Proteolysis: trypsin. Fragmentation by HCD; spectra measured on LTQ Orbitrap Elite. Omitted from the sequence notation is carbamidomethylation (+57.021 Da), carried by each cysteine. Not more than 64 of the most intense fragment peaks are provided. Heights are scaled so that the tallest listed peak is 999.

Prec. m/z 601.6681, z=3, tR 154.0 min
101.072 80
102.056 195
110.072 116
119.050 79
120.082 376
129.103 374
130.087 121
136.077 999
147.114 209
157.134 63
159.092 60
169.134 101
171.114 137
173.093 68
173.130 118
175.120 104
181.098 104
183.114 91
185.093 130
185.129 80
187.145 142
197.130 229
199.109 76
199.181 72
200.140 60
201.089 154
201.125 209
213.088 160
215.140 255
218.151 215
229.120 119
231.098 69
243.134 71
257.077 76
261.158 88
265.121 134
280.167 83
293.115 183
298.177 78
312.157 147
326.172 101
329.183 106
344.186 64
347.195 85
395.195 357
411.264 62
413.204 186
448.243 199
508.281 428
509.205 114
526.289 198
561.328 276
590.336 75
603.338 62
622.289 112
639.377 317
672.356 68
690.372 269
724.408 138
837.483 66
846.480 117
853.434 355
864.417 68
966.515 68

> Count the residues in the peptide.
A total of 16 residues.

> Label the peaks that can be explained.
147.114 is y1+, 218.151 is y2+, 347.195 is y3+, 448.243 is y4+, 561.328 is y5+, 690.372 is y6+, 853.434 is y7+, 966.515 is y8+, 213.088 is b2+, 312.157 is b3+, 413.204 is b4+, 526.289 is b5+, 639.377 is b6+, 837.483 is b8+, 129.103 is y1-H2O+, 130.087 is y1-NH3+, 200.140 is y2-H2O+, 201.125 is y2-NH3+, 329.183 is y3-H2O+, 672.356 is y6-H2O+, 395.195 is b4-H2O+, 508.281 is b5-H2O+, 185.093 is a2+, 169.134 is internal-PV-CO, 171.114 is internal-PT-CO, 173.093 is internal-EA-CO, 181.098 is internal-PT-H2O, 187.145 is internal-TI-CO, 197.130 is internal-PV, 199.109 is internal-PT, 201.089 is internal-EA, 215.140 is internal-TI, 231.098 is internal-TE, 243.134 is internal-EL, 265.121 is internal-YE-CO, 280.167 is internal-PVT-H2O, 293.115 is internal-YE, 298.177 is internal-PVT, 326.172 is internal-ELT-H2O, 344.186 is internal-ELT, 411.264 is internal-PVTI, 102.056 is immonium E, 136.077 is immonium Y

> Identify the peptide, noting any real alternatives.
* DPVTIIPTIYELTEAK, probability 99%

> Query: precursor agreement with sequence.
The error is +6.2 ppm, given a calculated m/z of 601.6644.